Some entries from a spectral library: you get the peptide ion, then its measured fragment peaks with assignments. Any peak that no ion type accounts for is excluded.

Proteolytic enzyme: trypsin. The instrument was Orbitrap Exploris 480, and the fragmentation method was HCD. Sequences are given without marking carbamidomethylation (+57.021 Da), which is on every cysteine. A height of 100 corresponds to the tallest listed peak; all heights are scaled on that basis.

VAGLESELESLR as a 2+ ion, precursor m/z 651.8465
143.118 65 a2
171.113 62 b2
228.134 56 b3
365.192 29 y6-NH3++
617.364 23 y5
746.402 21 y6
833.436 88 y7
962.477 100 y8
1132.584 69 y10
1203.619 23 y11
Estimated probability: 99%

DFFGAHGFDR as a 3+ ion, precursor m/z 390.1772
110.071 27 Imm-H
112.087 2 Imm-R-NH3
120.081 73 Imm-F
175.118 16 y1
177.102 4 internal-FG-CO
181.108 2 internal-AH-CO
205.096 13 internal-FG
209.103 3 internal-AH
235.107 100 a2
245.092 3 b2-H2O
263.102 7 b2
266.125 5 internal-GAH
276.134 2 internal-FGA
290.147 2 y2
316.150 20 y5++
351.668 3 y6++
380.181 12 y7++
413.195 4 internal-FGAH
437.212 5 y3
453.713 17 y8++
457.180 2 internal-HGFD
494.235 46 y4
631.288 13 y5
702.328 4 y6
732.309 2 b7
759.352 9 y7
Estimated probability: 99%